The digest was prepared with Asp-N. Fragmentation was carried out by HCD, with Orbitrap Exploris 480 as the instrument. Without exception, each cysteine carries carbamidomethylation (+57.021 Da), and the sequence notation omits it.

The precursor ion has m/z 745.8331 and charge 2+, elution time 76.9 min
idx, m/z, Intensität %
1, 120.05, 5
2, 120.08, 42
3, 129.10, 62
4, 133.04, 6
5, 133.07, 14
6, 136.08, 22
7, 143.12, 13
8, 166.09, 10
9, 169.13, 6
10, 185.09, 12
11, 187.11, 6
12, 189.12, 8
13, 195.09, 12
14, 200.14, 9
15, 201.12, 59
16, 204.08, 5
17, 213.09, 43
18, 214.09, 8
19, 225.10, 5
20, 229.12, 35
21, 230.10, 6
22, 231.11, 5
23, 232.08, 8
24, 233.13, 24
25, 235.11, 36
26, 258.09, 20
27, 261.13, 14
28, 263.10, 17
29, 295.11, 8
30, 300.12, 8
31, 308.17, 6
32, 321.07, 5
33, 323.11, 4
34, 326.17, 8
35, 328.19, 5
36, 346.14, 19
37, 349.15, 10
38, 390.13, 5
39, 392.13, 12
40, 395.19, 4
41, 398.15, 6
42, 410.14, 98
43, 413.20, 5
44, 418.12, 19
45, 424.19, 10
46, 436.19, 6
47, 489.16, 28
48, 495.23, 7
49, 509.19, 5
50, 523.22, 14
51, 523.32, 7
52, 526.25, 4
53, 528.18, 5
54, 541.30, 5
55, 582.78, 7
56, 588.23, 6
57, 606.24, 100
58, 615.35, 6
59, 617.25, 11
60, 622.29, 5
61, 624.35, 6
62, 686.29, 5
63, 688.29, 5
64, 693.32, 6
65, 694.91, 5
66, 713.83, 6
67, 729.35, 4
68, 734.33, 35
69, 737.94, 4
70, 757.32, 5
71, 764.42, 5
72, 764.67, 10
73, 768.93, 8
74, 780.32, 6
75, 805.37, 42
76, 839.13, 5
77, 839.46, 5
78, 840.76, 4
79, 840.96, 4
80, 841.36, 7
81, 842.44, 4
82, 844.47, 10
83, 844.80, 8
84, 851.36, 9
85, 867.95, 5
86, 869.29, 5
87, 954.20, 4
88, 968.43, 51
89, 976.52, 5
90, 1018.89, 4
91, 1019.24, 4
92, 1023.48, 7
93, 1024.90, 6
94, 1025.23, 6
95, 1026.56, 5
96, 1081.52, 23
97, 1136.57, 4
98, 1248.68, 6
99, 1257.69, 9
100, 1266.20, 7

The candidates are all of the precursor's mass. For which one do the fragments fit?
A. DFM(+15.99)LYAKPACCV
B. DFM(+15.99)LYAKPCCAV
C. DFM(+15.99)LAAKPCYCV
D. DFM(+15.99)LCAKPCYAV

B, peptide DFM(+15.99)LYAKPCCAV.

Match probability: 90%
Fragment assignments: 189.12 is y2 | 349.15 is y3 | 509.19 is y4 | 606.24 is y5 | 734.33 is y6 | 805.37 is y7 | 968.43 is y8 | 1081.52 is y9 | 263.10 is b2 | 410.14 is b3 | 523.22 is b4 | 686.29 is b5 | 757.32 is b6 | 346.14 is b3-CH4SO | 392.13 is b3-H2O | 622.29 is b5-CH4SO | 693.32 is b6-CH4SO | 235.11 is a2 | 495.23 is a4 | 713.83 is parent-CH4SO++ | 418.12 is internal PCC | 424.19 is internal M(+15.99)LY | 489.16 is internal PCCA | 120.08 is immonium F | 133.04 is immonium C(cam) | 136.08 is immonium Y